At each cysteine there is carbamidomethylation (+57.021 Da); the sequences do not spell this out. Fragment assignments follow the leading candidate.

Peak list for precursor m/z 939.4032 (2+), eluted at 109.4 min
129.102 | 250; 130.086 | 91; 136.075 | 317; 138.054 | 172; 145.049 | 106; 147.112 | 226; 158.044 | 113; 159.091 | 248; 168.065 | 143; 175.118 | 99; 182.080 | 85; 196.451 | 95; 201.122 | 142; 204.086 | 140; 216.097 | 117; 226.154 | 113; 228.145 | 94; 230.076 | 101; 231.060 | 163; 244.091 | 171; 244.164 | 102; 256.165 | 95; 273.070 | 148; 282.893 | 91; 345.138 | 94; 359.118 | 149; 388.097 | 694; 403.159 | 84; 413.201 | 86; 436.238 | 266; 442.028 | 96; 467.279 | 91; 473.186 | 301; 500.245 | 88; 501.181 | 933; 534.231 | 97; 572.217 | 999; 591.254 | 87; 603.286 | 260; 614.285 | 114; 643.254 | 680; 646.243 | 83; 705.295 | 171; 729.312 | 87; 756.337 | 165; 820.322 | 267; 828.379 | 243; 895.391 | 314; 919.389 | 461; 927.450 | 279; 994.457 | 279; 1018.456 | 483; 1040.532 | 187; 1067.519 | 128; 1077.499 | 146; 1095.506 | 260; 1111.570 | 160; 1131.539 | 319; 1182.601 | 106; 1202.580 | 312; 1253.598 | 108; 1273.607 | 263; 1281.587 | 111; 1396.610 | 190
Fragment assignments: 182.080 y1+ | 228.145 b2+ | 603.286 b5+ | 895.391 b7+ | 994.457 b8+ | 1095.506 b9+ | 1281.587 b10+ | 1396.610 b11+ | 1077.499 b9-H2O+ | 1067.519 a9+ | 1253.598 a10+ | 136.075 immonium Y | 159.091 immonium W
Proposed peptides:
1) ARYPDYEVTWDNEGY (confident)
Modifications: none
Elemental formula: C85H112N20O29
Calculated mass: 1876.7904 Da
Precursor error: +0.8 ppm
Explained intensity: 19%
Bonds covered: 8 of 14
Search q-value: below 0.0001
Protein match: 14 kDa phosphohistidine phosphatase (PHPT1, A0A671YVG0)
Location: 114-128

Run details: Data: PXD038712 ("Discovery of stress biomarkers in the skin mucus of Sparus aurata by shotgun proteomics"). Organism(s): Sparus aurata. Conditions of this sample: material: skin mucus; treatment: hypoxia. The protein sample was treated with trypsin for digestion. Instrument of acquisition: Q Exactive.